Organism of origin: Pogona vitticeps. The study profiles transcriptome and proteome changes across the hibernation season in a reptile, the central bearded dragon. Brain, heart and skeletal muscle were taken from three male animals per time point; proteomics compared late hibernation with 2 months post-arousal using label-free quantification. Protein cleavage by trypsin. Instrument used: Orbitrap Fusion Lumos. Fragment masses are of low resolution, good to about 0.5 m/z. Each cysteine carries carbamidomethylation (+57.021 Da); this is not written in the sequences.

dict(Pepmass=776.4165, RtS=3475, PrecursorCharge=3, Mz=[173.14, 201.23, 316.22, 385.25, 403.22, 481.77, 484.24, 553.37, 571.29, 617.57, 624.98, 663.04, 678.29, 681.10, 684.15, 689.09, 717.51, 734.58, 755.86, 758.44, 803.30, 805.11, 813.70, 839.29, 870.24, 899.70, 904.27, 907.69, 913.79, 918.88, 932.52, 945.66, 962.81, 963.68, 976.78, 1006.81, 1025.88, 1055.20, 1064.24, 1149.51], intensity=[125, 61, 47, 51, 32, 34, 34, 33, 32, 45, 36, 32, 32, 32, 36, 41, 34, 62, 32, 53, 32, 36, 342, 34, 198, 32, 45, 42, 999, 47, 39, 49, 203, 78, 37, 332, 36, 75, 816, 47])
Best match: SLDSVSIASFSSLAPSPGPPVRR
P(correct): 90%
Modified residues: none
Intensity explained: 79%
Backbone bonds with an ion: 9 of 22
Source protein: Rab GTPase-binding effector protein 2 (RABEP2, A0A6J0TLZ7)
Protein's organism: Pogona vitticeps
Residues the ladder does not order: S1-L2, A8-S9, F10-S11, S12-A14, P15-R23
Assignments: 173.14 = a2 | 201.23 = b2 | 316.22 = b3 | 385.25 = b4-H2O | 403.22 = b4 | 571.29 = b6-H2O | 617.57 = y12++ | 734.58 = y14++ | 813.70 = y16++ | 870.24 = y17++ | 913.79 = y18++ | 945.66 = y9-NH3 | 962.81 = y9 | 963.68 = y9 13C | 1006.81 = y20++ | 1064.24 = y21++